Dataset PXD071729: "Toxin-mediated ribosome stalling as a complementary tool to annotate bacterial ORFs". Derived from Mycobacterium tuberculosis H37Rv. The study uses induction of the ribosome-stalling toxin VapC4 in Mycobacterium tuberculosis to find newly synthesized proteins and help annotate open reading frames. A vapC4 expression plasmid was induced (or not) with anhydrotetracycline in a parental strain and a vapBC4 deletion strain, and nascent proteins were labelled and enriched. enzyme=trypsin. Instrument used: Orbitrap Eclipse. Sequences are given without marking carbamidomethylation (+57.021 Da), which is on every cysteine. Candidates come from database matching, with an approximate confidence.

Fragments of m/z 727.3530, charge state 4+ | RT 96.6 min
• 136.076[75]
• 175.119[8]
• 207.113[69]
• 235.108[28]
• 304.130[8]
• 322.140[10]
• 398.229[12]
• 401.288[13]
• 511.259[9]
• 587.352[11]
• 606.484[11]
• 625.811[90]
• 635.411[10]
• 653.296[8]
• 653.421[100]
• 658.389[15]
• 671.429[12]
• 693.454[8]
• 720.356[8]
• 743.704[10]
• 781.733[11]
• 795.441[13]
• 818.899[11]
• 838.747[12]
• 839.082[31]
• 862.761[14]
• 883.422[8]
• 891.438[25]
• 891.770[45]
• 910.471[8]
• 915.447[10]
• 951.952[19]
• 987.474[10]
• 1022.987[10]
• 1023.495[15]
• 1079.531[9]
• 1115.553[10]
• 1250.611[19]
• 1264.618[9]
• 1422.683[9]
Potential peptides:
- YASAGDLALAAHEALSDPDQDHAADILR: 0.99
Modified residues: none
Formula: C124H192N36O45
Theoretical neutral mass: 2905.3842 Da
Precursor mass error: -0.5 ppm
Intensity explained: 73%
Protein match: Serine/threonine-protein kinase PknH (pknH, P9WI71)
Residues: 262-289
Organism: Mycobacterium tuberculosis
Ions assigned: 625.811 -> y11^2, 136.076 -> Imm-Y, 207.113 -> a2, 891.770 -> y26^3 iso1, 839.082 -> y24^3 iso1, 235.108 -> b2, 891.438 -> y26^3, 1250.611 -> y11, 951.952 -> y17^2, 1023.495 -> y19^2 iso1, 658.389 -> y6, 401.288 -> y3, 795.441 -> y7, 838.747 -> y24^3, 398.229 -> y7^2, 587.352 -> y5, 818.899 -> y15^2, 987.474 -> y18^2, 743.704 -> y21^3, 322.140 -> b3, 1022.987 -> y19^2, 511.259 -> y9-NH3^2, 1079.531 -> y20^2, 175.119 -> y1, 883.422 -> y16^2, 910.471 -> y8, 304.130 -> b3-H2O